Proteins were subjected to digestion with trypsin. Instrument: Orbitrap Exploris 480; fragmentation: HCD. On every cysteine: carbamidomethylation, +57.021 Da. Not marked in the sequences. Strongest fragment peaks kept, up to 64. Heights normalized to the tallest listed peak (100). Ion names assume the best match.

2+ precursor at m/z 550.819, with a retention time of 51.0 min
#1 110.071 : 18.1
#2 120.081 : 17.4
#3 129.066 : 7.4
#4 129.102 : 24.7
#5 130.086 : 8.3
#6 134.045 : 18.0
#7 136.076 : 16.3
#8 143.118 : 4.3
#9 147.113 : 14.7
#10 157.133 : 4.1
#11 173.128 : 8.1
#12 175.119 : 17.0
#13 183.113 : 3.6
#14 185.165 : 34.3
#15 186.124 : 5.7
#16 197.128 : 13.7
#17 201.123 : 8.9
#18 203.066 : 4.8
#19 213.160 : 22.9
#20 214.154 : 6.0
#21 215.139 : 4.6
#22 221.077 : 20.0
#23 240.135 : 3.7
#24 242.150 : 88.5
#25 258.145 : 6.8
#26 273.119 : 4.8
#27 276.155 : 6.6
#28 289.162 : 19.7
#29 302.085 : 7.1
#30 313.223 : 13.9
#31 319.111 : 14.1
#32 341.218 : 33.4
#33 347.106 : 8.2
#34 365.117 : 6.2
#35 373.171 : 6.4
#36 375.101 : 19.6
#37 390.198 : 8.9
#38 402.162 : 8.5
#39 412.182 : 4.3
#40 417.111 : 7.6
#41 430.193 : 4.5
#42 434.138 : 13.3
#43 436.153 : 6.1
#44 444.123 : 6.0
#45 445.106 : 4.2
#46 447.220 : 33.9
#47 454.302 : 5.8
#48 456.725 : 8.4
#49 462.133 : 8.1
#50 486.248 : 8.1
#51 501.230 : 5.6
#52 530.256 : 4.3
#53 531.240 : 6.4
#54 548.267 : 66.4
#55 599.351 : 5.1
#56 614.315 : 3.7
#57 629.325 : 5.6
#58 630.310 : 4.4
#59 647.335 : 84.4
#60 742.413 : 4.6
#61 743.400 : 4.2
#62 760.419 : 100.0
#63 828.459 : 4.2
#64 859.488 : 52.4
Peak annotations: 147.113 = y1 +K, 276.155 = y2 +E, 390.198 = y3 +N, 447.220 = y4 +G, 548.267 = y5 +T, 647.335 = y6 +V, 760.419 = y7 +I, 859.488 = y8 +V, 129.066 = b2 +GA, 242.150 = b3 +I, 341.218 = b4 +V, 454.302 = b5 +I, 129.102 = y1-18, 130.086 = y1-17, 258.145 = y2-18, 373.171 = y3-17, 430.193 = y4-17, 530.256 = y5-18, 531.240 = y5-17, 629.325 = y6-18, 630.310 = y6-17, 742.413 = y7-18, 743.400 = y7-17, 214.154 = a3, 313.223 = a4, 173.128 = internal VT-28, 183.113 = internal VT-18, 185.165 = internal IV-28, 201.123 = internal VT, 213.160 = internal IV, 273.119 = internal TGN, 402.162 = internal TGNE
Shortlist: {"GAIVIVTGNEK": "99%"}
Modified residues: none; Monoisotopic mass: 1099.6237 Da; Cleavages seen: 9 of 10; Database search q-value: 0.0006; Observed mass: 1099.623 Da